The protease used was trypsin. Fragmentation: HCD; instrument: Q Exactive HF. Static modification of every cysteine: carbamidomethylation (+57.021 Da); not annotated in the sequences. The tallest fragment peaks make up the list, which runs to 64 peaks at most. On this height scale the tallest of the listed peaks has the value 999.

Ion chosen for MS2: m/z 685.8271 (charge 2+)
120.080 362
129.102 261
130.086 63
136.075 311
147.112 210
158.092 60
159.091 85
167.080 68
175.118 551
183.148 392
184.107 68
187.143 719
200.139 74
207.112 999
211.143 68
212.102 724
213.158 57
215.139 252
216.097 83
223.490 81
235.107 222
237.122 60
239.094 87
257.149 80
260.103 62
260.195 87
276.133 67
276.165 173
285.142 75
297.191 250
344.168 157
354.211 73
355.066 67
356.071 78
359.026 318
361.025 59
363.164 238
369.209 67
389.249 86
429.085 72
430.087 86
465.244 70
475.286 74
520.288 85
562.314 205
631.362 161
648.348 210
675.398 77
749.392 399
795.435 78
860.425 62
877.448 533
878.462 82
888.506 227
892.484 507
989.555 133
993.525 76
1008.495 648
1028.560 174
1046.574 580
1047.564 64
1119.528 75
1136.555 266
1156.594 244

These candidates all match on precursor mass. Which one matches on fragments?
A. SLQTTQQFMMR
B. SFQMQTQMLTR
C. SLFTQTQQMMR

Candidate B: SFQMQTQMLTR.

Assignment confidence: 99%
Identified fragments:
* 175.118 = y1
* 276.165 = y2
* 389.249 = y3
* 520.288 = y4
* 648.348 = y5
* 749.392 = y6
* 877.448 = y7
* 1008.495 = y8
* 1136.555 = y9
* 235.107 = b2
* 363.164 = b3
* 158.092 = y1-NH3
* 860.425 = y7-NH3
* 1119.528 = y9-NH3
* 207.112 = a2
* 120.080 = immonium F